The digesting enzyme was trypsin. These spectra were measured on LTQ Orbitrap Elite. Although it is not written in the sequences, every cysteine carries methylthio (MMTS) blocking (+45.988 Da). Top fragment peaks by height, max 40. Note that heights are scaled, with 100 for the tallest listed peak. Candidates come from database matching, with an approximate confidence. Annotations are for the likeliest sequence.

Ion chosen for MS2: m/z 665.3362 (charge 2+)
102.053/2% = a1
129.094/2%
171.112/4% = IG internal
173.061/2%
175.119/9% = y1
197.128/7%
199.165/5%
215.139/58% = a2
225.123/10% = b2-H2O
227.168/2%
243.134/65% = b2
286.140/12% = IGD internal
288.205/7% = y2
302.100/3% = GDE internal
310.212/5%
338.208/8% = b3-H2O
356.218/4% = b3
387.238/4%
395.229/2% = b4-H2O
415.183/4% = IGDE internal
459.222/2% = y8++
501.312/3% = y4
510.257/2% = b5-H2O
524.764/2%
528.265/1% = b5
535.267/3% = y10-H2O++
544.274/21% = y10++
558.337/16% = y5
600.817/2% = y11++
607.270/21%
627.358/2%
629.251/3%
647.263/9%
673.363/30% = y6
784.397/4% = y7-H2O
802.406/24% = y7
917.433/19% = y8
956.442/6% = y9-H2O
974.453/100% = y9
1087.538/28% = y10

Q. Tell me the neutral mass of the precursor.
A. The expression (m/z − 1.00728) × 2 evaluates to 1328.658 Da.

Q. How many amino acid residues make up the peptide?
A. 12 residues long.

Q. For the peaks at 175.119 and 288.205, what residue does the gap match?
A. The step is 113.086; leucine or isoleucine (L/I) has residue mass 113.084 and matches it.

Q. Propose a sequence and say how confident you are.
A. ELIGDEN(deam)GNVIR
Est. probability: 99%